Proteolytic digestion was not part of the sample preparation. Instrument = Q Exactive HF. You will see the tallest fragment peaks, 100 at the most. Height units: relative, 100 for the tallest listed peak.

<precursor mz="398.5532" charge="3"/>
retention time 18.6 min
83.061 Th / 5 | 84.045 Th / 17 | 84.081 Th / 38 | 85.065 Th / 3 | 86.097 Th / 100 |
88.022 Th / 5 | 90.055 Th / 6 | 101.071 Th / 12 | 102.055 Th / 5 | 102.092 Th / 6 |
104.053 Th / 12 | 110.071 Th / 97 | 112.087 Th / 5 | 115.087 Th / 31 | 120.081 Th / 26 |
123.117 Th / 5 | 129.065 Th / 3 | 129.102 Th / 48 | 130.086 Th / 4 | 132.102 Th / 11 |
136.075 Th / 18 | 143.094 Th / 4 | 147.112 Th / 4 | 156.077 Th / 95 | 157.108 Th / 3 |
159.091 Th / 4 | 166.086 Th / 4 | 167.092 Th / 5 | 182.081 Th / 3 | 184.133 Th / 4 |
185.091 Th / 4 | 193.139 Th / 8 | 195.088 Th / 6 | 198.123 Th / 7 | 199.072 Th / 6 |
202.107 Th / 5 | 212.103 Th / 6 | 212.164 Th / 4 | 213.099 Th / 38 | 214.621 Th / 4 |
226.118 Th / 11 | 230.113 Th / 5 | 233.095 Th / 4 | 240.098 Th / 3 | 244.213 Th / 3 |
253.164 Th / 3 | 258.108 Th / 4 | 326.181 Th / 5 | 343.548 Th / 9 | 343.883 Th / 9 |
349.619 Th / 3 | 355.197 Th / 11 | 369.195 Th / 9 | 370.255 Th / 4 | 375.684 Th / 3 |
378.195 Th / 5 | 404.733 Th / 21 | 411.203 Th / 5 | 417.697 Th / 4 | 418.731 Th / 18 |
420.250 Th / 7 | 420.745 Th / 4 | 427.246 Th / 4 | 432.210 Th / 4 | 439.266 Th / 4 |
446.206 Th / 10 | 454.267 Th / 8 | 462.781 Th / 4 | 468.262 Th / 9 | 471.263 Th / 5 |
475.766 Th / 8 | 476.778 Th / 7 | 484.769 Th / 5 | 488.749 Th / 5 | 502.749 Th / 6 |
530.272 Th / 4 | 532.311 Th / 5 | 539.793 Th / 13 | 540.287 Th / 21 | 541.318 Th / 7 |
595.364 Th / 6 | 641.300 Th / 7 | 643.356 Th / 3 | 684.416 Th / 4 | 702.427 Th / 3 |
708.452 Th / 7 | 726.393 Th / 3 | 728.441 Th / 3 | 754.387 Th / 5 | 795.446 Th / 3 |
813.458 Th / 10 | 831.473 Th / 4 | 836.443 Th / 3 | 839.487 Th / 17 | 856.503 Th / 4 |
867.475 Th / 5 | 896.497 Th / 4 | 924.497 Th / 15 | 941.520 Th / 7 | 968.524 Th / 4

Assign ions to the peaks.
| m/z | ion |
|---|---|
| 156.08 | y1 +H |
| 213.10 | y2 +G |
| 326.18 | y3 +L |
| 439.27 | y4 +L |
| 595.36 | y5 +R |
| 708.45 | y6 +L |
| 839.49 | y7 +M |
| 420.25 | y7²⁺ |
| 968.52 | y8 +E |
| 484.77 | y8²⁺ |
| 226.12 | b2 +PQ |
| 378.20 | b6²⁺ |
| 195.09 | y2-H2O |
| 475.77 | y8-H2O²⁺ |
| 539.79 | y9-H2O²⁺ |
| 540.29 | y9-NH3²⁺ |
| 369.20 | b6-H2O²⁺ |
| 198.12 | a2 |
| 230.11 | int. QE-CO |
| 240.10 | int. QE-H2O |
| 258.11 | int. QE |
| 530.27 | int. EMLR |
| 84.05 | imm(E-H2O) |
| 86.10 | imm(L/I) |
| 101.07 | imm(Q) |
| 102.06 | imm(E) |
| 104.05 | imm(M) |
| 110.07 | imm(H) |
| 112.09 | imm(R-NH3) |

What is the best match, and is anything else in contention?
PQEMLRLLGH
Match confidence: secure

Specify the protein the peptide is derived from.
NADPH:adrenodoxin oxidoreductase, mitochondrial (FDXR, P22570), residues 482 to 491.

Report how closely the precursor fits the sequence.
-0.7 ppm, based on a calculated m/z of 398.5535.